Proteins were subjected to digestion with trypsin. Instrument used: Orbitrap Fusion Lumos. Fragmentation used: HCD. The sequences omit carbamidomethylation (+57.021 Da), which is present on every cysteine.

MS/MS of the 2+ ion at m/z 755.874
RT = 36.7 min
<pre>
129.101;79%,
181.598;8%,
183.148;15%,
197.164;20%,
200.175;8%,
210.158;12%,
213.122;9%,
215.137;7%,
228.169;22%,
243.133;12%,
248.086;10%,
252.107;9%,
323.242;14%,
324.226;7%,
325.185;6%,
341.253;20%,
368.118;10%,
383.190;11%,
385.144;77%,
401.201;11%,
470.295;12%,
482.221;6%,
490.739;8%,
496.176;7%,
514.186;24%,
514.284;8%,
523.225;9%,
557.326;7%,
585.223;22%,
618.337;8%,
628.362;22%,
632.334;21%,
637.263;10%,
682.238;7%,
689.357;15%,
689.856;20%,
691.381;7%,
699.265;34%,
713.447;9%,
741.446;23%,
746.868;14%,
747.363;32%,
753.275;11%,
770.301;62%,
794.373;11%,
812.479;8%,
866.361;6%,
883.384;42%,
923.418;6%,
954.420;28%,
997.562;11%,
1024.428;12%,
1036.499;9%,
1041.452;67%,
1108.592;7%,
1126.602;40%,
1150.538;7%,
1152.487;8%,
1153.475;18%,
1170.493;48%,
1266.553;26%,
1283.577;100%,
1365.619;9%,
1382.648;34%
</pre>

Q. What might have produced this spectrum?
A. KVLESAIANAEHND
Posterior probability: 99%

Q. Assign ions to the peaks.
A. 200.175: a2; 210.158: b2-H2O; 215.137: internal-LE-CO; 228.169: b2; 243.133: internal-LE; 248.086: y2; 252.107: internal-HN; 323.242: b3-H2O; 324.226: b3-NH3; 341.253: b3; 368.118: y3-NH3; 385.144: y3; 401.201: internal-LESA; 470.295: b4; 496.176: y4-H2O; 514.186: y4; 557.326: b5; 585.223: y5; 628.362: b6; 632.334: b12++; 682.238: y6-NH3; 689.357: b13++; 689.856: b13++ iso1; 699.265: y6; 713.447: a7; 741.446: b7; 746.868: precursor-H2O++; 747.363: precursor-NH3++; 753.275: y7-NH3; 770.301: y7; 812.479: b8; 866.361: y8-NH3; 883.384: y8; 954.420: y9; 997.562: b10; 1024.428: y10-NH3; 1041.452: y10; 1108.592: b11-H2O; 1126.602: b11; 1152.487: y11-H2O; 1153.475: y11-NH3; 1170.493: y11; 1266.553: y12-NH3; 1283.577: y12; 1365.619: y13-NH3; 1382.648: y13

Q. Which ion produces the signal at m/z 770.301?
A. Peak at m/z 770.301, assigned y7: the last 7 residues (ANAEHND), charge 1+.

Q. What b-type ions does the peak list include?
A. b2, b3, b4, b5, b6, b7, b8, b10, b11, b12 and b13.

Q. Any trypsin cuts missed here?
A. 1, C-terminal to K1.